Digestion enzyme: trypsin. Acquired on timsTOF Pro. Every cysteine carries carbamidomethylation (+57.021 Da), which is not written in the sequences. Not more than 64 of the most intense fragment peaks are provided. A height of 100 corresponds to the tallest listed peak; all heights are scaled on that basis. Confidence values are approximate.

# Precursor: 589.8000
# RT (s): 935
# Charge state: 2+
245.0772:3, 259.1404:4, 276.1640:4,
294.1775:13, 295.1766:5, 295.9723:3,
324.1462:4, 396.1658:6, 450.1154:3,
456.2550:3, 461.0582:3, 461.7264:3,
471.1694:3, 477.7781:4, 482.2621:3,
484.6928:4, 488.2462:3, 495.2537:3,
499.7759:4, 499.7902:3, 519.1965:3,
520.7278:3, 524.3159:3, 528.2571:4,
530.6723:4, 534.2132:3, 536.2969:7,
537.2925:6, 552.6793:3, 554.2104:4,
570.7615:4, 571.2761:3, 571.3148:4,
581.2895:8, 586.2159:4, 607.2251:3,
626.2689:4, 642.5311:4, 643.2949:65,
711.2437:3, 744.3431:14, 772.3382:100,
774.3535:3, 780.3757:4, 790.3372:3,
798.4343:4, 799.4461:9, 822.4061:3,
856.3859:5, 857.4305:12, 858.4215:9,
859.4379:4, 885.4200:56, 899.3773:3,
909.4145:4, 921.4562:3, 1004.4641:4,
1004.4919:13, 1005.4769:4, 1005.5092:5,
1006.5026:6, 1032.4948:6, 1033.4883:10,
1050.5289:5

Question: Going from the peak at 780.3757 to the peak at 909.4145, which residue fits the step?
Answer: A gap of 129.0388 fits glutamate (E), residue mass 129.0426.

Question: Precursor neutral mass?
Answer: 1177.585 Da, the result of (m/z minus 1.00728) times 2.

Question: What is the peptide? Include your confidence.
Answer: LREEDEIFK, 0.99

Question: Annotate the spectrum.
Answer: y2 (294.1775) | y4 (536.2969) | precursor-NH3^2 (581.2895) | b5-NH3 (626.2689) | b5 (643.2949) | a6 (744.3431) | b6 (772.3382) | y6 (780.3757) | a7 (857.4305) | b7 (885.4200) | y7 (909.4145) | a8 (1004.4919) | b8 (1032.4948)